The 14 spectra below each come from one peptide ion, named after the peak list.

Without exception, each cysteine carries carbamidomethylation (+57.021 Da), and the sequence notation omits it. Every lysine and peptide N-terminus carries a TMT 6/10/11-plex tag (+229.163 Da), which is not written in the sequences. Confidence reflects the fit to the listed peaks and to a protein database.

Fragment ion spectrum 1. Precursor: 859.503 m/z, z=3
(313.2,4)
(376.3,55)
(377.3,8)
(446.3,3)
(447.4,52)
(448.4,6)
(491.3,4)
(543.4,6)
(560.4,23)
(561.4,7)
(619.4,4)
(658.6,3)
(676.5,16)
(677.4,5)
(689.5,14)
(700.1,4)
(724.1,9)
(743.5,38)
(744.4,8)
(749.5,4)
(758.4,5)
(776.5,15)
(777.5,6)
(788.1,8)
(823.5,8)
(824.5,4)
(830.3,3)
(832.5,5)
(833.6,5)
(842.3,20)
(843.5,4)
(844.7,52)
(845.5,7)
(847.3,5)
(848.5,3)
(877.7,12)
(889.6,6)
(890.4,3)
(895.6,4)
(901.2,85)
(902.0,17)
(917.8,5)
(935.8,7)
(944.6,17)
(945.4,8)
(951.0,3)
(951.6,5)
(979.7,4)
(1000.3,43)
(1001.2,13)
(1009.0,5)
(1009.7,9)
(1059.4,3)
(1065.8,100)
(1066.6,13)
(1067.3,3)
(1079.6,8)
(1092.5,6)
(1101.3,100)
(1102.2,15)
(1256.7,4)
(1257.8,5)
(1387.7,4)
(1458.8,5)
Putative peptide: SLLSIPNTDYIQLLSEIAK (very likely, 90%)
Elemental formula: C112[13C]8H200N24[15N]2O35
Theoretical neutral mass: 2575.4879 Da
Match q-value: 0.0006
Organism: Homo sapiens
Matched peaks: 376.3 y1, 377.3 y1 M+1, 447.4 y2, 448.4 y2 M+1, 560.4 y3, 561.4 y3 M+1, 658.6 b10-H2O^2, 689.5 y4, 724.1 b11^2, 743.5 b5, 744.4 b5 M+1, 758.4 y5-H2O, 776.5 y5, 777.5 y5 M+1, 788.1 b12^2, 844.7 b13^2, 889.6 y6, 890.4 y6 M+1, 901.2 b14^2, 917.8 y14^2, 935.8 b15-H2O^2, 944.6 b15^2, 1000.3 b16-H2O^2, 1065.8 b17^2, 1101.3 b18^2

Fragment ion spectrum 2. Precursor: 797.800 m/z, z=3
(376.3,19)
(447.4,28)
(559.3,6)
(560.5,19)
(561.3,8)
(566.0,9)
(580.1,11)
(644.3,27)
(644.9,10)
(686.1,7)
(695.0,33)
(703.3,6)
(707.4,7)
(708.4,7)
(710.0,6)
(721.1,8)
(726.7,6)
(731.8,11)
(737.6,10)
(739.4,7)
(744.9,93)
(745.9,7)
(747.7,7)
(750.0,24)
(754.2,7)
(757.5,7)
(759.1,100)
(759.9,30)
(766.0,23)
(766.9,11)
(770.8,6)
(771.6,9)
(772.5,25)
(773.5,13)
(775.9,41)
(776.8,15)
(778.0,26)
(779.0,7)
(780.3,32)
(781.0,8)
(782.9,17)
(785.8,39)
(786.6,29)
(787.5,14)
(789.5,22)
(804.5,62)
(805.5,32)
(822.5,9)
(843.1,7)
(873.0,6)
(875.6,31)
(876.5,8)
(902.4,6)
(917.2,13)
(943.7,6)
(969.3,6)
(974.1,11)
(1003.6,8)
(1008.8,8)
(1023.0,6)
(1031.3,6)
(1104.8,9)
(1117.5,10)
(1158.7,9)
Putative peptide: KSTGPTQETQAPFIAK (near certain, 99%)
Elemental formula: C99[13C]12H182N23[15N]3O31
Theoretical neutral mass: 2390.3778 Da
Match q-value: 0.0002
Organism: Homo sapiens
Matched peaks: 376.3 y1, 447.4 y2, 560.5 y3, 561.3 y3 M+1, 580.1 b7^2, 644.3 b8^2, 686.1 b9-H2O^2, 695.0 b9^2, 707.4 y4, 750.0 b10-H2O^2, 757.5 b3-H2O, 759.1 b10^2, 771.6 y12-H2O^2, 780.3 y12^2, 804.5 y5, 805.5 y5 M+1, 843.1 b12^2, 875.6 y6, 876.5 y6 M+1, 1003.6 y7, 1008.8 b15^2, 1104.8 y8, 1158.7 b7

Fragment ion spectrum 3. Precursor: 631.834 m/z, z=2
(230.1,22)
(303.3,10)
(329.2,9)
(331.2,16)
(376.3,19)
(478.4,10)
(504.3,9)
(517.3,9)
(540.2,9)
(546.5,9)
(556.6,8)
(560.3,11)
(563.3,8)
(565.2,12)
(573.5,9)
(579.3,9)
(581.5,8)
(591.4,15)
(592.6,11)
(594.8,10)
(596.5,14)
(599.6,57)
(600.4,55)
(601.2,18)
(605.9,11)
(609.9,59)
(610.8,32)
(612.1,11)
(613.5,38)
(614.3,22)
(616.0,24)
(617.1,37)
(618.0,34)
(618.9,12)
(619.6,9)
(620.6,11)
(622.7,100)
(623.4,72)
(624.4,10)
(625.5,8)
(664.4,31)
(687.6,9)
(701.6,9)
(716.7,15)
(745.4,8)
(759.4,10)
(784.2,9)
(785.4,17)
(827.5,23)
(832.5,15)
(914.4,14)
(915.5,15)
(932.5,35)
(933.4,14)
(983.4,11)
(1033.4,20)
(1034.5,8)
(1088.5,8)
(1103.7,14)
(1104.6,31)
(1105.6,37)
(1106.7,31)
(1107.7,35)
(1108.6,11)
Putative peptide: TFSVYSSSR (near certain, 99%)
Elemental formula: C53[13C]4H88N13[15N]O18
Theoretical neutral mass: 1261.6506 Da
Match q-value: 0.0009
Organism: Homo sapiens
Matched peaks: 303.3 a1, 331.2 b1, 478.4 b2, 565.2 b3, 622.7 precursor-H2O^2, 664.4 b4, 785.4 y7, 827.5 b5, 914.4 b6 or y8-H2O, 932.5 y8, 933.4 y8 M+1, 983.4 b7-H2O, 1088.5 b8

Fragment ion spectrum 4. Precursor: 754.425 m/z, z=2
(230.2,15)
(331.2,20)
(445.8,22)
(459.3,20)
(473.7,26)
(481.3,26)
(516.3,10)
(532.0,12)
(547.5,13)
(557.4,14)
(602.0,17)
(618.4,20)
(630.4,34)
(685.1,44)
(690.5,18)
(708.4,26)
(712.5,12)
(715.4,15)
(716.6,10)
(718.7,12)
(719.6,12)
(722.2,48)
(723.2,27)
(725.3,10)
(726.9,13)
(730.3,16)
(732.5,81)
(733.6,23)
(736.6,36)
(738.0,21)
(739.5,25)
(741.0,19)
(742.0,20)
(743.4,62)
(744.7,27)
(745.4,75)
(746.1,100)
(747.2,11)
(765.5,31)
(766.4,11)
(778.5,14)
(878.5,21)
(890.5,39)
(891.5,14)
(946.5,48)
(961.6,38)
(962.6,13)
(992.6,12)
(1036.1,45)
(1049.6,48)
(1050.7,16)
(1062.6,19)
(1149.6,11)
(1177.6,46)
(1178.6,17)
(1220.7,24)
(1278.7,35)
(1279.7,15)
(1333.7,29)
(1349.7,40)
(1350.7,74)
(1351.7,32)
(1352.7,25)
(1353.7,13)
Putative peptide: TQGNIFATSALR (near certain, 99%)
Elemental formula: C63[13C]4H111N18[15N]O20
Theoretical neutral mass: 1506.8357 Da
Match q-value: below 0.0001
Matched peaks: 331.2 b1, 459.3 b2, 516.3 b3, 547.5 y5, 618.4 y6, 630.4 b4, 715.4 a5, 743.4 b5, 745.4 precursor-H2O^2, 765.5 y7, 766.4 y7 M+1, 878.5 y8, 890.5 b6, 891.5 b6 M+1, 961.6 b7, 962.6 b7 M+1, 992.6 y9, 1049.6 y10, 1050.7 y10 M+1, 1062.6 b8, 1149.6 b9, 1177.6 y11, 1178.6 y11 M+1, 1220.7 b10, 1333.7 b11

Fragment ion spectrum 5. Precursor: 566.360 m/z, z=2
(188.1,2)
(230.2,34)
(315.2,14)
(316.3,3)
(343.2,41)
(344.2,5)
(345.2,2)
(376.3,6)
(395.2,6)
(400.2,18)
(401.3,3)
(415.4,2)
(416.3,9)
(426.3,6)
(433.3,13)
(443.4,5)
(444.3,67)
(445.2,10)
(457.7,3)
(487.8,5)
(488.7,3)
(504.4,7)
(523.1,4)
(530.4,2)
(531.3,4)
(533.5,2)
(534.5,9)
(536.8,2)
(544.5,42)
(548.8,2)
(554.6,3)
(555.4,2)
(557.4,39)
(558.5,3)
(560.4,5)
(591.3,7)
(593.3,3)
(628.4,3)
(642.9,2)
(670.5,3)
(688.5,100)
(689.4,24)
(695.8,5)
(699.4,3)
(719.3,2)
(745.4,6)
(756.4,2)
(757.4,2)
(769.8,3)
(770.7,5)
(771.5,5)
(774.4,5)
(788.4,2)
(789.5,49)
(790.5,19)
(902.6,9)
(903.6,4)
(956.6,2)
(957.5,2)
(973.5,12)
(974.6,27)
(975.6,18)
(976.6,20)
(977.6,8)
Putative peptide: LTPSAGK (near certain, 98%)
Elemental formula: C45[13C]8H92N10[15N]2O14
Theoretical neutral mass: 1130.7065 Da
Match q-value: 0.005
Organism: Homo sapiens
Matched peaks: 315.2 a1, 343.2 b1, 376.3 y1, 395.2 y6^2, 416.3 a2 or y2-NH3, 426.3 b2-H2O, 433.3 y2, 444.3 b2, 445.2 b2 M+1, 504.4 y3, 557.4 precursor-H2O^2, 628.4 b4, 670.5 y5-H2O, 688.5 y5, 689.4 y5 M+1, 699.4 b5, 756.4 b6, 771.5 y6-H2O, 789.5 y6, 790.5 y6 M+1

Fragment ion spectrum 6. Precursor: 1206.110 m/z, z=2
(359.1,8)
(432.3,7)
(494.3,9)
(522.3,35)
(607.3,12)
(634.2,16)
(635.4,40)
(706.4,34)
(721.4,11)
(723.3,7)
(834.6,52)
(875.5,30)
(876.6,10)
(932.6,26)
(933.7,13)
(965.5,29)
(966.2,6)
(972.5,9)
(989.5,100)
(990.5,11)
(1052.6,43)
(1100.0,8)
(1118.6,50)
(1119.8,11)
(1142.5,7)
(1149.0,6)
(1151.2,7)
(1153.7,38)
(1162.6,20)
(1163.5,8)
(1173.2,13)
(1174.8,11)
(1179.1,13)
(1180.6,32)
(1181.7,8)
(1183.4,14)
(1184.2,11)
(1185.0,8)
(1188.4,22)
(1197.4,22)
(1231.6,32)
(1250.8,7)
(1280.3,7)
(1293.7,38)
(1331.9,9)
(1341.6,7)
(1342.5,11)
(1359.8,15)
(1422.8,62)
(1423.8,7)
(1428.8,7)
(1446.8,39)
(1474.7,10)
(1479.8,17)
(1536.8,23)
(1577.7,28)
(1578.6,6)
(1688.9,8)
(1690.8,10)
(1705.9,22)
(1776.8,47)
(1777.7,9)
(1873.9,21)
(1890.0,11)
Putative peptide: EYIAQMSQLEGGPGSTTISGR (near certain, 99%)
Elemental formula: C99[13C]4H168N27[15N]O36S
Theoretical neutral mass: 2410.2001 Da
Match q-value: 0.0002
Organism: Homo sapiens
Matched peaks: 359.1 b1, 432.3 y4, 494.3 a2, 522.3 b2, 607.3 a3 or y13-H2O^2, 635.4 b3, 706.4 b4, 721.4 y7, 834.6 b5, 875.5 y9, 876.6 y9 M+1, 932.6 y10, 933.7 y10 M+1, 965.5 b6, 972.5 y11-NH3, 989.5 y11, 990.5 y11 M+1, 1052.6 b7, 1118.6 y12, 1162.6 b8-H2O, 1180.6 b8, 1181.7 b8 M+1, 1197.4 precursor-H2O^2, 1231.6 y13, 1293.7 b9, 1359.8 y14, 1422.8 b10, 1423.8 b10 M+1, 1428.8 y15-H2O, 1446.8 y15, 1479.8 b11, 1536.8 b12, 1577.7 y16, 1578.6 y16 M+1, 1688.9 y17-NH3, 1690.8 b14, 1705.9 y17, 1776.8 y18, 1777.7 y18 M+1, 1890.0 y19

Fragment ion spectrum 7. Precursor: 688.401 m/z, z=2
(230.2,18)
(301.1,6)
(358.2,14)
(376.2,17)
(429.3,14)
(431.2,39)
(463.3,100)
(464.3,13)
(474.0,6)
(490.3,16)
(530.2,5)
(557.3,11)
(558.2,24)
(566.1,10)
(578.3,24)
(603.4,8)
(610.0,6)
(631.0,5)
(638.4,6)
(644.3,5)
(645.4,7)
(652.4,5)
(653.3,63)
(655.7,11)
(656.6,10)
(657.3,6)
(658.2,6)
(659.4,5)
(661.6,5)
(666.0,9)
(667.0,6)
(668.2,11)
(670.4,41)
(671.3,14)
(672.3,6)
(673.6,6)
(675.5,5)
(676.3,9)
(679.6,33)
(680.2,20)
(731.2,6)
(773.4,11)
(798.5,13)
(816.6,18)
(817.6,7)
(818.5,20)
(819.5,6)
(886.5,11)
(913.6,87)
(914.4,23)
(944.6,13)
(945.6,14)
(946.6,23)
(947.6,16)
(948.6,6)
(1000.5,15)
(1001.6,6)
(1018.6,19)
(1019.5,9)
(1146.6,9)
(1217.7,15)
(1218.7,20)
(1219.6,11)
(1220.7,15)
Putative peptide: QAESQINK (near certain, 99%)
Elemental formula: C53[13C]8H104N14[15N]2O19
Theoretical neutral mass: 1374.7873 Da
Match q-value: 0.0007
Organism: Homo sapiens
Matched peaks: 358.2 b1, 376.2 y1, 429.3 b2, 490.3 y2, 530.2 a3, 558.2 b3, 603.4 y3, 645.4 b4, 679.6 precursor-H2O^2, 773.4 b5, 818.5 y5, 819.5 y5 M+1, 886.5 b6, 1000.5 b7, 1018.6 y7, 1019.5 y7 M+1

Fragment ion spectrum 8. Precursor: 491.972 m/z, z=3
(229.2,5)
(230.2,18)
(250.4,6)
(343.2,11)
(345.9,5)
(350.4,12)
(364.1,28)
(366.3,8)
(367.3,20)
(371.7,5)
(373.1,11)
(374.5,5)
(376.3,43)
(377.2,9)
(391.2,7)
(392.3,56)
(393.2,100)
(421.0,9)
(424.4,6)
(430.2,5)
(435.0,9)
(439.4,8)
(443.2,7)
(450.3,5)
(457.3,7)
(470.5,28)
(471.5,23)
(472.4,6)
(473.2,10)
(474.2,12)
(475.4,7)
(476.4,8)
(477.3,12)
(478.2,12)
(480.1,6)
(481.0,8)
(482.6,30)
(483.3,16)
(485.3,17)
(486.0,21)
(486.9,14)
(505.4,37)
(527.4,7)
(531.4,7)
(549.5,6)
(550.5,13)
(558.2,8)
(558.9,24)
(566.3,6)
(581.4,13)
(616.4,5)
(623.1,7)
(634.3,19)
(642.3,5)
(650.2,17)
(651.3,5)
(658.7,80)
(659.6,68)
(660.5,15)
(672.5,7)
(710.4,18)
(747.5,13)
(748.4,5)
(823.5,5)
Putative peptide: LRVELEEK (near certain, 99%)
Elemental formula: C60[13C]8H118N14[15N]2O19
Theoretical neutral mass: 1472.8968 Da
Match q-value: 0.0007
Organism: Homo sapiens
Matched peaks: 343.2 b1, 374.5 y4^2, 376.3 y1, 377.2 y1 M+1, 421.0 b5^2, 485.3 b6^2, 505.4 y2, 566.3 y7^2, 581.4 b3-NH3, 616.4 y3-H2O, 634.3 y3, 747.5 y4, 748.4 y4 M+1

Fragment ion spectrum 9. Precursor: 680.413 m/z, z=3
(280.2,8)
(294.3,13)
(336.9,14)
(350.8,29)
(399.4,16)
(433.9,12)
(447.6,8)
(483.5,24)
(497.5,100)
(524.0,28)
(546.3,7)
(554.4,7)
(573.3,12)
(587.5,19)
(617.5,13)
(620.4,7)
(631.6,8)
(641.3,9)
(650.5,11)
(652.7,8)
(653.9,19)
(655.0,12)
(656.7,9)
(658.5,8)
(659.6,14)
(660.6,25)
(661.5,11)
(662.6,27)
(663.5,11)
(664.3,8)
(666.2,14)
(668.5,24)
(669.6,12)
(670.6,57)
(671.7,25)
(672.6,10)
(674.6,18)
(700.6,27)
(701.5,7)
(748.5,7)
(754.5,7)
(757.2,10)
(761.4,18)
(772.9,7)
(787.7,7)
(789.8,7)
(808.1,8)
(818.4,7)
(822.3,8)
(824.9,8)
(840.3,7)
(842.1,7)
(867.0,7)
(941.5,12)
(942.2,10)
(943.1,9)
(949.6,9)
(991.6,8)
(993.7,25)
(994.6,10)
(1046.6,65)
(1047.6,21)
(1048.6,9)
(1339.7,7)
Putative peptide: KIPPVPSTTSPISTR (near certain, 99%)
Elemental formula: C86[13C]8H161N21[15N]2O26
Theoretical neutral mass: 2038.2192 Da
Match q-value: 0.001
Organism: Homo sapiens
Matched peaks: 294.3 b1^2, 350.8 b2^2, 399.4 b3^2, 497.5 b5^2, 524.0 y10^2, 573.3 y11^2 or y5, 587.5 b1, 670.6 y13^2, 674.6 precursor-H2O^3, 700.6 b2, 701.5 b2 M+1, 761.4 y7, 949.6 y9, 993.7 b5, 994.6 b5 M+1, 1046.6 y10, 1047.6 y10 M+1, 1339.7 y13

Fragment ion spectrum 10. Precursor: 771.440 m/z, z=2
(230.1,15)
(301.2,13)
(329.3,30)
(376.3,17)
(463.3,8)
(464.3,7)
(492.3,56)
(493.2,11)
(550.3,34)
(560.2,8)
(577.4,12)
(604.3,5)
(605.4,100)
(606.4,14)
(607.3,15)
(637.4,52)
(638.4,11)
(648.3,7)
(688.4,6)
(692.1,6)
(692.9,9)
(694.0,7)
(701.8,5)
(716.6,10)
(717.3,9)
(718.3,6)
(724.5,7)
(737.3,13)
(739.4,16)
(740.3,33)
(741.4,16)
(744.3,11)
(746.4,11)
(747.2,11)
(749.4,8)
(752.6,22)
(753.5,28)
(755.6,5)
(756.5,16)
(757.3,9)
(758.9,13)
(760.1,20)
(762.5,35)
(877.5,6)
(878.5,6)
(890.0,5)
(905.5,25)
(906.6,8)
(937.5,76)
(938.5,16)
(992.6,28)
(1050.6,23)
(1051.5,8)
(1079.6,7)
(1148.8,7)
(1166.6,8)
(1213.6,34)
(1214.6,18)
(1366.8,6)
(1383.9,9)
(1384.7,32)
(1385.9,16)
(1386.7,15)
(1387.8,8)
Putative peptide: VYIYHSSSK (near certain, 99%)
Elemental formula: C66[13C]8H114N14[15N]2O19
Theoretical neutral mass: 1540.8655 Da
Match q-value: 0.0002
Organism: Homo sapiens
Matched peaks: 301.2 a1, 329.3 b1, 376.3 y1, 463.3 y2, 492.3 b2, 493.2 b2 M+1, 550.3 y3, 577.4 a3, 605.4 b3, 606.4 b3 M+1, 607.3 y8^2, 637.4 y4, 638.4 y4 M+1, 756.5 y5-H2O, 762.5 precursor-H2O^2, 877.5 a5, 905.5 b5, 906.6 b5 M+1, 937.5 y6, 938.5 y6 M+1, 992.6 b6, 1050.6 y7, 1051.5 y7 M+1, 1079.6 b7, 1166.6 b8, 1213.6 y8, 1214.6 y8 M+1

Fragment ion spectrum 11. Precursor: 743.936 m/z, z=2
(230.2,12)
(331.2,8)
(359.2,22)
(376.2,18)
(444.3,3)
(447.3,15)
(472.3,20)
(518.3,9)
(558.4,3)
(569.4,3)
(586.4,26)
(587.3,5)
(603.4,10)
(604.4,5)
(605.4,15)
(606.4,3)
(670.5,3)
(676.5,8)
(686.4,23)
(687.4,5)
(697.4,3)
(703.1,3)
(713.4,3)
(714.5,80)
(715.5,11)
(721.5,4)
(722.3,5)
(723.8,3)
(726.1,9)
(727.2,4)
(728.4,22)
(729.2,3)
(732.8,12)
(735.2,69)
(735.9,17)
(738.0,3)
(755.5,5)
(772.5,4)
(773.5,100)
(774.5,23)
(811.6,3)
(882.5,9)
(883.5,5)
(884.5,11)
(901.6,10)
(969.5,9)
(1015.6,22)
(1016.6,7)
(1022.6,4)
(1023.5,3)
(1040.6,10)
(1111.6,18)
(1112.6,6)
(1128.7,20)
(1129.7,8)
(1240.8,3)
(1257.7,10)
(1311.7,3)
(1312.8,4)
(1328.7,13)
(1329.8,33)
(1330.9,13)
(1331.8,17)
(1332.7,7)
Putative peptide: ELNQPASAAK (near certain, 99%)
Elemental formula: C59[13C]8H113N15[15N]2O20
Theoretical neutral mass: 1485.8557 Da
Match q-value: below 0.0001
Organism: Homo sapiens
Matched peaks: 331.2 a1, 359.2 b1, 376.2 y1, 444.3 a2, 447.3 y2, 472.3 b2, 518.3 y3, 558.4 a3, 569.4 b3-NH3, 586.4 b3, 587.3 b3 M+1, 605.4 y4, 606.4 y4 M+1, 676.5 y5, 686.4 a4, 697.4 b4-NH3, 714.5 b4, 715.5 b4 M+1, 735.2 precursor-H2O^2, 755.5 y6-H2O, 773.5 y6, 774.5 y6 M+1, 811.6 b5, 882.5 b6, 884.5 y7-NH3, 901.6 y7, 969.5 b7, 1015.6 y8, 1016.6 y8 M+1, 1022.6 b8-H2O, 1040.6 b8, 1111.6 b9, 1112.6 b9 M+1, 1128.7 y9, 1129.7 y9 M+1

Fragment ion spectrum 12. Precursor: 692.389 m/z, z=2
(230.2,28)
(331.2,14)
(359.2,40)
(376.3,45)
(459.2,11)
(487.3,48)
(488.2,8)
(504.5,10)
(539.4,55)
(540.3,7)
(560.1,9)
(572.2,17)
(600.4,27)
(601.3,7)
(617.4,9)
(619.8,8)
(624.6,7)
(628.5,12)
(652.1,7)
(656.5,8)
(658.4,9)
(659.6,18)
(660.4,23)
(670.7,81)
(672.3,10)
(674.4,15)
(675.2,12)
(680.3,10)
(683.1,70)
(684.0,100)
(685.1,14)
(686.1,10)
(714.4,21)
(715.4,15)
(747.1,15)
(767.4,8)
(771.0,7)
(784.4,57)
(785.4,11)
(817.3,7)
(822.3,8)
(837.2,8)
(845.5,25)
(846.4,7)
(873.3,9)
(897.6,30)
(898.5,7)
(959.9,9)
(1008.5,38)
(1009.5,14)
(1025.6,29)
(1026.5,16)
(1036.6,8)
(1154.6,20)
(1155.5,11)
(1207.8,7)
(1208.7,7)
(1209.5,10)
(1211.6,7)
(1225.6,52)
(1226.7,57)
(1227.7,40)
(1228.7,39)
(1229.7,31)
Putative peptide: EQINMYK (near certain, 99%)
Elemental formula: C56[13C]8H104N12[15N]2O17S
Theoretical neutral mass: 1382.7634 Da
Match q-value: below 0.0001
Organism: Homo sapiens
Matched peaks: 331.2 a1, 359.2 b1, 376.3 y1, 459.2 a2, 487.3 b2, 488.2 b2 M+1, 539.4 y2, 540.3 y2 M+1, 600.4 b3, 601.3 b3 M+1, 683.1 precursor-H2O^2, 714.4 b4, 767.4 y4-NH3, 784.4 y4, 785.4 y4 M+1, 845.5 b5, 846.4 b5 M+1, 897.6 y5, 898.5 y5 M+1, 1008.5 b6, 1009.5 b6 M+1, 1025.6 y6, 1026.5 y6 M+1

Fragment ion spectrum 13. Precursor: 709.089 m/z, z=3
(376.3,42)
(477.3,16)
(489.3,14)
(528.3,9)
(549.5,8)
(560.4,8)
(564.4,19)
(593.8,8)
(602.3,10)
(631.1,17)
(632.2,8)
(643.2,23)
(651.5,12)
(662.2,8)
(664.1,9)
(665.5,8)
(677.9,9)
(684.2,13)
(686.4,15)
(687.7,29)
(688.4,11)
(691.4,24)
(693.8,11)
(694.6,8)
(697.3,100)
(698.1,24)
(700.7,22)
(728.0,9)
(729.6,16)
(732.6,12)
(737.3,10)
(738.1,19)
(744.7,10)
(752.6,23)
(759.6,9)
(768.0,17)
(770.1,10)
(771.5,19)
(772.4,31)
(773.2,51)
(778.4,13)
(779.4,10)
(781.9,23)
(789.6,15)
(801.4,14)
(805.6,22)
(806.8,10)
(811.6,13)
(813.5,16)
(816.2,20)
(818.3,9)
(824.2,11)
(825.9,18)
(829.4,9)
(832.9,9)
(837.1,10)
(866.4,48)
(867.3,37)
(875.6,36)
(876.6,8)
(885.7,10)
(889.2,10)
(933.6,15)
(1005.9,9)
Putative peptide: QLVLETLYALTSSTK (very likely, 90%)
Elemental formula: C91[13C]8H167N19[15N]2O29
Theoretical neutral mass: 2124.2448 Da
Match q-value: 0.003
Organism: Homo sapiens
Matched peaks: 376.3 y1, 477.3 y2, 564.4 y3, 631.1 b9^2, 651.5 y4, 665.5 b4-H2O, 687.7 b10^2, 738.1 b11^2, 752.6 y5, 772.4 b12-H2O^2, 778.4 y12^2, 866.4 b14-H2O^2, 875.6 b14^2

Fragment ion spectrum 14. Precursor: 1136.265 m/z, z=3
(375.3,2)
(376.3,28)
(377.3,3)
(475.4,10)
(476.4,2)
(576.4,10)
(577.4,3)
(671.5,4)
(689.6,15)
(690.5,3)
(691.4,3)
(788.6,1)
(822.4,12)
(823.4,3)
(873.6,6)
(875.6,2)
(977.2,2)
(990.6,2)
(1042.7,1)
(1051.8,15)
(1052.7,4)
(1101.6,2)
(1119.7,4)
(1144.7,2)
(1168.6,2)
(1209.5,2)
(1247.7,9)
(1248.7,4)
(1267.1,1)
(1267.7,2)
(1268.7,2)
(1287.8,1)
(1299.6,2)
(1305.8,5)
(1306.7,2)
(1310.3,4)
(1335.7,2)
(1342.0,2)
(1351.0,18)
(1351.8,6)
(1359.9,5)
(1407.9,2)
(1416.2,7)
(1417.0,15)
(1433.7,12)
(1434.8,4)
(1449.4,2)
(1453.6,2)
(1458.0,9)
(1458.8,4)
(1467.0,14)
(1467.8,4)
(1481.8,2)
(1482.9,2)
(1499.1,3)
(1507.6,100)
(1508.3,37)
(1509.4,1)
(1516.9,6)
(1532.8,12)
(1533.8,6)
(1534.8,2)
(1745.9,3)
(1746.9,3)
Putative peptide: ASSTDMPSQISVVNVDQLWEDSVLTVK (near certain, 99%)
Elemental formula: C143[13C]8H246N34[15N]2O50S
Theoretical neutral mass: 3405.7743 Da
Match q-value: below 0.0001
Organism: Homo sapiens
Matched peaks: 376.3 y1, 377.3 y1 M+1, 475.4 y2, 476.4 y2 M+1, 576.4 b4 or y3, 671.5 y4-H2O, 689.6 y4, 690.5 y4 M+1, 691.4 b5, 788.6 y5, 822.4 b6, 823.4 b6 M+1, 873.6 b15^2, 875.6 y6, 990.6 y7, 1051.8 b18^2, 1119.7 y8, 1247.7 b10, 1248.7 b10 M+1, 1305.8 y9, 1306.7 y9 M+1, 1310.3 b22^2, 1351.0 b23-H2O^2, 1359.9 b23^2, 1433.7 b12, 1434.8 b12 M+1, 1458.0 b25-H2O^2 or y24-H2O^2, 1467.0 y24^2 or b25^2, 1507.6 b26-H2O^2, 1532.8 b13, 1533.8 b13 M+1, 1745.9 b15, 1746.9 b15 M+1

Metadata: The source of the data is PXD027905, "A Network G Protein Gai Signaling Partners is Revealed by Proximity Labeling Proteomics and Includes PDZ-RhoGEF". Sample species: Homo sapiens. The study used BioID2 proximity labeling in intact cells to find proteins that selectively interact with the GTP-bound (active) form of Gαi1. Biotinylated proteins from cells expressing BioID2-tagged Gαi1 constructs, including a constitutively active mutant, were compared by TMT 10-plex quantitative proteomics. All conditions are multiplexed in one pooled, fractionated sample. The digestion used trypsin. Data were collected with CID fragmentation on Orbitrap Fusion. Fragment masses are of low resolution, good to about 0.5 m/z.